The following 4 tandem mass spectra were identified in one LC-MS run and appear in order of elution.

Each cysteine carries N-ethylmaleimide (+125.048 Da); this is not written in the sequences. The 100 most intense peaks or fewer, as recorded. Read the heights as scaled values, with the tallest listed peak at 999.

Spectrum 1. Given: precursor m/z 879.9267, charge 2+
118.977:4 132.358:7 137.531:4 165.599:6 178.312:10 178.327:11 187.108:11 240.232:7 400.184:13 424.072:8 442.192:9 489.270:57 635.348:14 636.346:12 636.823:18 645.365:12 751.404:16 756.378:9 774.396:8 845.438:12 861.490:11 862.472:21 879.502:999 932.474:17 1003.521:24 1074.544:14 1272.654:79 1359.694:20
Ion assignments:
  489.270 y5
  645.365 y7 +GV
  774.396 y8 +E
  845.438 y9 +A
  932.474 y10 +S
  1003.521 y11 +A
  1074.544 y12 +A
  1272.654 y14 +PT
  636.823 y14²⁺
  1359.694 y15 +S
  400.184 b5
  756.378 y8-H2O
  187.108 a2
Sequence: DVGGASPTAASAEGVPSSAK
ID confidence: strong, 90%
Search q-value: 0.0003 | From protein: CCR4-Not complex 3'-5'-exoribonuclease subunit Ccr4 (FGENESH: predicted gene_3.265, A0A0K3CAP6) | Taxon: Rhodotorula toruloides | Order taken from the database: D1-A5, P7-T8, G14-V15, P16-K20

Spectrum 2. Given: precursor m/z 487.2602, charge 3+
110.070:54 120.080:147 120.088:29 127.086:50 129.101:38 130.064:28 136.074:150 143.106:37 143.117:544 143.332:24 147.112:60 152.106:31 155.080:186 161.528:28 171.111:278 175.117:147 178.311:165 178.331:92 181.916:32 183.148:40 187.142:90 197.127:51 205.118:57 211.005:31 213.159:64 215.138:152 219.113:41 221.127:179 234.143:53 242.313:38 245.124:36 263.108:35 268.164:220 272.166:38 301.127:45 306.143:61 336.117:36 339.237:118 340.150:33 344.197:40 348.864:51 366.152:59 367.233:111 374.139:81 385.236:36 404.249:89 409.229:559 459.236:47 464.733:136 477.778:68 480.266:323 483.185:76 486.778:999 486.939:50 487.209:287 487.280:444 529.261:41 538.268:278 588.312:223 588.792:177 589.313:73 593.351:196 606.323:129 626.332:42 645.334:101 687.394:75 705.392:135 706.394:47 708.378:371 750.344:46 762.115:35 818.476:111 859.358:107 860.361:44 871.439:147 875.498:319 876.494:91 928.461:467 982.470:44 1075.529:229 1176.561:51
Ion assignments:
  175.117 y1 +R
  409.229 y3 +PH
  205.118 y3²⁺
  480.266 y4 +A
  593.351 y5 +L
  708.378 y6 +D
  871.439 y7 +Y
  928.461 y8 +G
  464.733 y8²⁺
  1075.529 y9 +F
  538.268 y9²⁺
  588.792 y10²⁺ +T
  645.334 y11²⁺ +L
  171.111 b2 +AV
  529.261 y9-H2O²⁺
  367.233 b4-H2O
  143.117 a2
  187.142 internal LT-CO
  197.127 internal LT-H2O
  213.159 internal VL
  215.138 internal LT
  306.143 internal TFG
  336.117 internal GYD
  483.185 internal FGYD
  110.070 Imm-H
  120.080 Imm-F
  136.074 Imm-Y
Sequence: AVLTFGYDLAPHR
ID confidence: very strong, 99%
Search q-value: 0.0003 | Order taken from the database: A1-V2, P11-H12

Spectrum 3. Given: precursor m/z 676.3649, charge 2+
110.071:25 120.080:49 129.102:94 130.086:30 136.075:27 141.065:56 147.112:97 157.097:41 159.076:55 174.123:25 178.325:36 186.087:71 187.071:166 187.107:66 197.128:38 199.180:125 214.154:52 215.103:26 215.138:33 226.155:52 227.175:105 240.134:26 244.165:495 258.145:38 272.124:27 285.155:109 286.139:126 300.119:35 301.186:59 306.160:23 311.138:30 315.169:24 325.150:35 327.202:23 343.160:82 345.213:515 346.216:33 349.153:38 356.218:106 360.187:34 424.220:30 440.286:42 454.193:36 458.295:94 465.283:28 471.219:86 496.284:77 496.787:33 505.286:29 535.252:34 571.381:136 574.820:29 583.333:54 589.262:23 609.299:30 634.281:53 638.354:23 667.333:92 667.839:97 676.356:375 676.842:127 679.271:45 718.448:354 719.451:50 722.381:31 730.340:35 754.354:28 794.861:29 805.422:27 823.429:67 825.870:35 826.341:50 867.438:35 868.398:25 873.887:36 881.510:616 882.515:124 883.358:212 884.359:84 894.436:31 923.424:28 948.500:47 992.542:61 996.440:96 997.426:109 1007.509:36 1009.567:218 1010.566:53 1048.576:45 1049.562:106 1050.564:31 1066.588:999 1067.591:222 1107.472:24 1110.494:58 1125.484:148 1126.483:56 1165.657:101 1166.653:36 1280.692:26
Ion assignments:
  147.112 y1 +K
  244.165 y2 +P
  345.213 y3 +T
  458.295 y4 +L
  571.381 y5 +L
  718.448 y6 +F
  881.510 y7 +Y
  1009.567 y8 +Q
  505.286 y8²⁺
  1066.588 y9 +G
  1165.657 y10 +V
  583.333 y10²⁺
  1280.692 y11 +D
  187.071 b2 +AD
  286.139 b3 +V
  343.160 b4 +G
  471.219 b5 +Q
  634.281 b6 +Y
  894.436 b8 +FL
  1007.509 b9 +L
  129.102 y1-H2O
  130.086 y1-NH3
  226.155 y2-H2O
  327.202 y3-H2O
  440.286 y4-H2O
  992.542 y8-NH3
  496.284 y8-H2O²⁺
  1048.576 y9-H2O
  1049.562 y9-NH3
  574.820 y10-NH3²⁺
  325.150 b4-H2O
  454.193 b5-NH3
  159.076 a2
  258.145 a3
  157.097 internal VG
  186.087 internal GQ
  187.107 internal DV-CO
  197.128 internal LT-H2O
  199.180 internal LL-CO
  215.103 internal DV
  215.138 internal LT
  227.175 internal LL
  272.124 internal DVG
  285.155 internal VGQ
  311.138 internal YF
  424.220 internal YFL
  120.080 Imm-F
  136.075 Imm-Y
  346.216 y3 M+1
  496.787 y8-H2O²⁺ M+1
  719.451 y6 M+1
  882.515 y7 M+1
  1010.566 y8 M+1
  1050.564 y9-NH3 M+1
  1067.591 y9 M+1
  1166.653 y10 M+1
Sequence: ADVGQYFLLTPK
ID confidence: very strong, 99%
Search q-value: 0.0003 | Order taken from the database: none

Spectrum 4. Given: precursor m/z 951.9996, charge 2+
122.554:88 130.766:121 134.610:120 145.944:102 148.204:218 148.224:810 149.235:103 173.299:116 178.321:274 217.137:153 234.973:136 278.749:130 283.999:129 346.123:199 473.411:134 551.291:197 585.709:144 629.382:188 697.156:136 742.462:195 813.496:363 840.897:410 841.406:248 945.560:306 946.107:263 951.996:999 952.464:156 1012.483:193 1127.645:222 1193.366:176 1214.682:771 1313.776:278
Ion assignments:
  629.382 y5
  742.462 y6 +L
  813.496 y7 +A
  1127.645 y10 +TNV
  1214.682 y11 +S
  1313.776 y12 +V
  217.137 a2
Sequence: MISEEVSTNVALNLLNR
ID confidence: strong, 90%
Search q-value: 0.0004 | Order taken from the database: M1-E5, T8-V10, N13-R17

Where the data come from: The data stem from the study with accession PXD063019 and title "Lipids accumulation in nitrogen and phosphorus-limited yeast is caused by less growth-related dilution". Species listed for the study: Yarrowia lipolytica and Rhodotorula toruloides. Experimental condition: strain: IFO0880; material: cells; method: label-free data-dependent acquisition, Orbitrap Fusion Lumos. The protease used was trypsin. Fragmented using HCD.